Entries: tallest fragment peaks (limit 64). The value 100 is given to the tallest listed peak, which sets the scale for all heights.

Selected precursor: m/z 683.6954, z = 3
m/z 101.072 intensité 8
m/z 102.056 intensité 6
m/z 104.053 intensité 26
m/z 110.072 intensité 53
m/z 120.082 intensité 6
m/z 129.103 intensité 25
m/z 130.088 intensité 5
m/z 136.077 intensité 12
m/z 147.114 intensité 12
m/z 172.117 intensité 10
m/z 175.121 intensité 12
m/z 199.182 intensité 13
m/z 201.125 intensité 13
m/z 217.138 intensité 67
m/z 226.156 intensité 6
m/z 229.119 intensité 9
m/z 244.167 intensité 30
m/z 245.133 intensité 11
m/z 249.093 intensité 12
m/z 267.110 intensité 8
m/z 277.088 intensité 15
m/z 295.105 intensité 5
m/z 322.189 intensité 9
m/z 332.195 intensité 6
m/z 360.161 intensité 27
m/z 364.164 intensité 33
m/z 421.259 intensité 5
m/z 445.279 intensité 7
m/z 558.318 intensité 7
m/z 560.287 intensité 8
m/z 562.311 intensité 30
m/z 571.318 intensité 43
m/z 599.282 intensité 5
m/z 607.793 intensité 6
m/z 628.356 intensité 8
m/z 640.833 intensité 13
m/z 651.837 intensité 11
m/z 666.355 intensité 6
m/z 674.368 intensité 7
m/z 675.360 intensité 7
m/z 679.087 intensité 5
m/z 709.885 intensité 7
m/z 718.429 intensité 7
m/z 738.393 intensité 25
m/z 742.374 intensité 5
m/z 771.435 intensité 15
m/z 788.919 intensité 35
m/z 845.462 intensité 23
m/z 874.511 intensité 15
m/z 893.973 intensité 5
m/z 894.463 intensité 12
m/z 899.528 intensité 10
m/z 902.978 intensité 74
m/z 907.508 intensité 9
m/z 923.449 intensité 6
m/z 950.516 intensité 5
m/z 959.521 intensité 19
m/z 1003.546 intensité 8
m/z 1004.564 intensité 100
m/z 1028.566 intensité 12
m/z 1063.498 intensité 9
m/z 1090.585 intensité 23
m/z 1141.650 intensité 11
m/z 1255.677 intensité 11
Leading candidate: MLDLTGYNLEKNVHVFR, probability 99%
PTMs: none
Formula: C92H145N25O26S
Theoretical neutral mass: 2048.0513 Da
Precursor mass error: +6.4 ppm
Matched intensity: 50%
Bond coverage: 15 of 16
Protein match: Cyclic pyranopterin phosphate synthase (DEACI_0403, A0A8S0XAG3)
Protein positions: 1-17
Measured neutral mass: 2048.064 Da
Residues the ladder does not order: N12-V13
Peak labels: 902.978 -> y15²⁺, 217.138 -> a2, 110.072 -> H immonium, 788.919 -> y13²⁺, 360.161 -> b3, 104.053 -> M immonium, 738.393 -> y12²⁺, 845.462 -> y14²⁺, 959.521 -> y16²⁺, 771.435 -> y6, 201.125 -> internal LD-CO, 136.077 -> Y immonium, 894.463 -> y15-NH3²⁺, 175.121 -> y1, 1028.566 -> y8, 245.133 -> b2, 1141.650 -> y9, 899.528 -> y7, 322.189 -> y2, 229.119 -> internal LD, 628.356 -> y10²⁺, 709.885 -> y11²⁺, 558.318 -> y4, 120.082 -> F immonium, 102.056 -> E immonium, 893.973 -> y15-H2O²⁺, 950.516 -> y16-H2O²⁺, 421.259 -> y3

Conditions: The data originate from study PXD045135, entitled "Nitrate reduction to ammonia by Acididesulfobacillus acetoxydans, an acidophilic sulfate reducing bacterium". This one is from Acididesulfobacillus acetoxydans. Experimental condition: strain: DSM 29876; material: cells; medium: anoxic basal medium with glycerol and yeast extract; time: mid-exponential phase; treatment: nitrate as electron acceptor (20 mM nitrate). The digestion used trypsin. Instrument: Orbitrap Exploris 480, HCD.